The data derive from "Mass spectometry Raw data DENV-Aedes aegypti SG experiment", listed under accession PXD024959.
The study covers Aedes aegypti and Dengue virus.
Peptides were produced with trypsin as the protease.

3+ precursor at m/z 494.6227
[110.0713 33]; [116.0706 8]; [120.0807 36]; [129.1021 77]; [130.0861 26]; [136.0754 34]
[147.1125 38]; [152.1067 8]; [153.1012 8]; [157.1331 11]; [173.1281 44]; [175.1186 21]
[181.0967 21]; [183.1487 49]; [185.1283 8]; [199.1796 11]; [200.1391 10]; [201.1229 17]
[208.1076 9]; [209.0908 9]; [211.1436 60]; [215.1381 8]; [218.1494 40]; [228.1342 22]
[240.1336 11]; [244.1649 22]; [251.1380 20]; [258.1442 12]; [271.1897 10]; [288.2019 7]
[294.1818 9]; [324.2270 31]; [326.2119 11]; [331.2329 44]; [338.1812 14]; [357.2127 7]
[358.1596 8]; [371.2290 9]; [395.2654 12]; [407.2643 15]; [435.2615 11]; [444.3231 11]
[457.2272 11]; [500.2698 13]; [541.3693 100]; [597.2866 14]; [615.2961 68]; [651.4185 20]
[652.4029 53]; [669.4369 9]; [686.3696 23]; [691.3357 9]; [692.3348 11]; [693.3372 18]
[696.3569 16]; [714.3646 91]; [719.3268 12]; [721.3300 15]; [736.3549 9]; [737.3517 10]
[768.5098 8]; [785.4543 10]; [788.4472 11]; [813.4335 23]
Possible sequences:
1. KELEDVVQPIIAK - almost certain
Mods: none | Calculated monoisotopic mass: 1480.8501 Da | Share of listed intensity explained: 64% | Cleavages seen: 10 of 12 | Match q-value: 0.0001 | Protein's organism: Aedes aegypti | Order taken from the database: K1-E2, P9-I10
Peak identities: 541.3693 -> y5+ | 714.3646 -> b6+ | 129.1021 -> y1-H2O+ | 615.2961 -> b5+ | 211.1436 -> internal PI | 652.4029 -> y6-NH3+ | 183.1487 -> internal PI-CO | 331.2329 -> y3+ | 218.1494 -> y2+ | 147.1125 -> y1+ | 324.2270 -> internal PII | 130.0861 -> y1-NH3+ | 813.4335 -> b7+ | 686.3696 -> a6+ | 228.1342 -> internal VQ | 201.1229 -> y2-NH3+ | 696.3569 -> b6-H2O+ | 597.2866 -> b5-H2O+ | 500.2698 -> b4+ | 395.2654 -> internal PIIA | 258.1442 -> b2+ | 240.1336 -> b2-H2O+ | 457.2272 -> internal LEDV | 157.1331 -> internal IA-CO | 200.1391 -> y2-H2O+ | 271.1897 -> y5++ | 371.2290 -> b3+ | 358.1596 -> internal LED | 185.1283 -> internal IA